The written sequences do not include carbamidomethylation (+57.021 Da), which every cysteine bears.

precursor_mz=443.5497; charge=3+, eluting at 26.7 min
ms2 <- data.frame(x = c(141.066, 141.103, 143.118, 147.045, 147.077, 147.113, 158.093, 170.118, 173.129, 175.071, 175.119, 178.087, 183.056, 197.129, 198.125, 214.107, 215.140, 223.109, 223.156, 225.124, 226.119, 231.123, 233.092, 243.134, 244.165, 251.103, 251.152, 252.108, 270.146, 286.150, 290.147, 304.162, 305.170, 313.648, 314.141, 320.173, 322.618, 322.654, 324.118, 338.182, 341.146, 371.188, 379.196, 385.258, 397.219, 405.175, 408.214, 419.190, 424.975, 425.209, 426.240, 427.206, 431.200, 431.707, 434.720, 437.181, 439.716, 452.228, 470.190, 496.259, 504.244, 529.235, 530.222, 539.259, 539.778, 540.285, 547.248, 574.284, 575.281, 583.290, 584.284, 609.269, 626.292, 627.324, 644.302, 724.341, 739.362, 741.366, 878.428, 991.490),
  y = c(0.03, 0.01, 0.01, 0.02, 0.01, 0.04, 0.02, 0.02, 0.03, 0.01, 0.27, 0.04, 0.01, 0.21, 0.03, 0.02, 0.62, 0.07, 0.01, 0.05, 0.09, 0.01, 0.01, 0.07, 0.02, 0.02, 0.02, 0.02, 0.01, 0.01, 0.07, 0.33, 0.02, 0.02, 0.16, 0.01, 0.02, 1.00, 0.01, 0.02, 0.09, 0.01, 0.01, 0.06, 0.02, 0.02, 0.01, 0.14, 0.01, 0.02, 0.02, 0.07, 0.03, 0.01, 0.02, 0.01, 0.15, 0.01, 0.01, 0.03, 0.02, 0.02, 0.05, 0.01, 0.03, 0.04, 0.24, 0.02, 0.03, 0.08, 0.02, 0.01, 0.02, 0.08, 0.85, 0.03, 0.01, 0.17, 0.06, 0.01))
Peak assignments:
175.119,y1 +R
290.147,y2 +D
427.206,y3 +H
214.107,y3^2
627.324,y5 +SL
741.366,y6 +N
371.188,y6^2
878.428,y7 +H
439.716,y7^2
496.259,y8^2 +L
539.778,y9^2 +S
583.290,y10^2 +S
251.103,b2 +YS
158.093,y1-NH3
724.341,y6-NH3
431.200,y7-NH3^2
574.284,y10-H2O^2
233.092,b2-H2O
223.109,a2
320.173,int. SLH-H2O
338.182,int. SLH
452.228,int. SLHN
Matches:
* YSSLHNSLHDR: 99%
Calculated mass: 1327.6269 Da; Intensity explained: 21%; Measured neutral mass: 1327.627 Da; Residues whose order the peaks leave open: S7-L8

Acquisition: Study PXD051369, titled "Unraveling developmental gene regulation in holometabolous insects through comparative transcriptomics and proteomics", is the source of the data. The sample is from Bombyx mori. Experimental condition: material: whole animal; time: pupa, day 3 post-pupation; stage: pupa. Proteins were digested with trypsin. The spectra come from Orbitrap Exploris 480, and fragmentation was by HCD.